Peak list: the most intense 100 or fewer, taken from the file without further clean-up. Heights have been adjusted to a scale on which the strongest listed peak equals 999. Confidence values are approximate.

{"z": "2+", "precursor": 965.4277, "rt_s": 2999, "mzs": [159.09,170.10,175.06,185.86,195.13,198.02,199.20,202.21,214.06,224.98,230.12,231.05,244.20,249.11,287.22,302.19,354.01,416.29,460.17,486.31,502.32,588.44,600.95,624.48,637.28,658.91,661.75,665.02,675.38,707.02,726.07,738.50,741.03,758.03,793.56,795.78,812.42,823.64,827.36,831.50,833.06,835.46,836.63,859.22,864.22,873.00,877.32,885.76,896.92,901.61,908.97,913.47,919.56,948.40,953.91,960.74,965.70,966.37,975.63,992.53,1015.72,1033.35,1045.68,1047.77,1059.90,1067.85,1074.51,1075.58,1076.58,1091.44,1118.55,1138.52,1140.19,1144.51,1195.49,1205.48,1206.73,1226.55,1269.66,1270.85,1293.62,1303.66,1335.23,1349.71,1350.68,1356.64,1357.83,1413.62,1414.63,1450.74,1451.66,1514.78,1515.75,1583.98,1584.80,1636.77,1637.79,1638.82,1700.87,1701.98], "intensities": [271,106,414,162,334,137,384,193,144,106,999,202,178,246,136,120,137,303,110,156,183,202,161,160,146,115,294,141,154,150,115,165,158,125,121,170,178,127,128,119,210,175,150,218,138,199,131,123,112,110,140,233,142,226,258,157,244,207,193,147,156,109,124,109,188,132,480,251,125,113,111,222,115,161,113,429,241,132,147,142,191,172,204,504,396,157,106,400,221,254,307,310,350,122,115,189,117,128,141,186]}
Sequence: TQWTGSMYYM[Oxidation]YLVDR
ID confidence: almost certain
Calculated mass: 1928.8437 Da | Precursor mass error: -1.5 ppm | Cleavages seen: 10 of 14 | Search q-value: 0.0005 | Protein: Extracellular solute-binding protein family 1 (Ccel_1133, B8HZZ0) | Position in protein: 218-232
Fragment assignments: 159.09 -> immonium W, 175.06 -> y1, 202.21 -> a2, 230.12 -> b2, 416.29 -> b3, 502.32 -> y4, 758.03 -> y12++, 812.42 -> y6, 975.63 -> y7, 1118.55 -> b9, 1138.52 -> y8, 1269.66 -> y9, 1270.85 -> y9 13C, 1356.64 -> y10, 1357.83 -> y10 13C, 1413.62 -> y11, 1414.63 -> y11 13C, 1514.78 -> y12, 1515.75 -> y12 13C, 1700.87 -> y13

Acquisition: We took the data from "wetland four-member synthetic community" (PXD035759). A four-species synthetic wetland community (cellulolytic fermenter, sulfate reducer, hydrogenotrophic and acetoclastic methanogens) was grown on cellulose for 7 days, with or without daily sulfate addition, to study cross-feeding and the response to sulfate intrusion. Protein cleavage by trypsin. The peptide ions were fragmented by HCD; the mass spectrometer was LTQ Orbitrap Elite. MS2 resolution: low (0.5 m/z tolerance).